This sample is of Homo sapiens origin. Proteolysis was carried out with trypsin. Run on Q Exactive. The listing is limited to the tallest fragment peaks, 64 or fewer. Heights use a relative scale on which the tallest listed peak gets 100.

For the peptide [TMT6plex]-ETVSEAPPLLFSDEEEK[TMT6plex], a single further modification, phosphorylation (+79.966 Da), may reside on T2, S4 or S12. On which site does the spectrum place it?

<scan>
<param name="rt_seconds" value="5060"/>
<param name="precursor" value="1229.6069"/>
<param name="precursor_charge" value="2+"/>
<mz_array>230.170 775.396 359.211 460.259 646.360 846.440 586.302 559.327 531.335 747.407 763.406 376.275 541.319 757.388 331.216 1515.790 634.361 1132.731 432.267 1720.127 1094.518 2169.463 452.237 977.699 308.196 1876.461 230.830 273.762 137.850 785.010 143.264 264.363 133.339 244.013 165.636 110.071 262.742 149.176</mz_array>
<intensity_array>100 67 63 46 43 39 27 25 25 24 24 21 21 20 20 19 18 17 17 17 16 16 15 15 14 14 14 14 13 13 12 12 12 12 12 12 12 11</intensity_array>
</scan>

Site assignment: S12 ([TMT6plex]-ETVSEAPPLLFS[Phospho]DEEEK[TMT6plex]). Supporting ion data: b4 at 646.360, b5 at 775.396 and b6 at 846.440. Fit: S12, not S4. The signal assigned to b2 at 460.259, b4 at 646.360 and b5 at 775.396 is compatible with S12 and not with T2.

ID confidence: 99%
Peak annotations: 230.170 is intact tag | 775.396 is b5 | 359.211 is b1 | 460.259 is b2 | 646.360 is b4 | 846.440 is b6 | 559.327 is b3 | 531.335 is a3 | 747.407 is a5 | 763.406 is y4 | 376.275 is y1 | 541.319 is b3-H2O | 757.388 is b5-H2O | 331.216 is a1 | 634.361 is y3 | 432.267 is a2 | 1094.518 is y7-H3PO4 | 308.196 is int PPL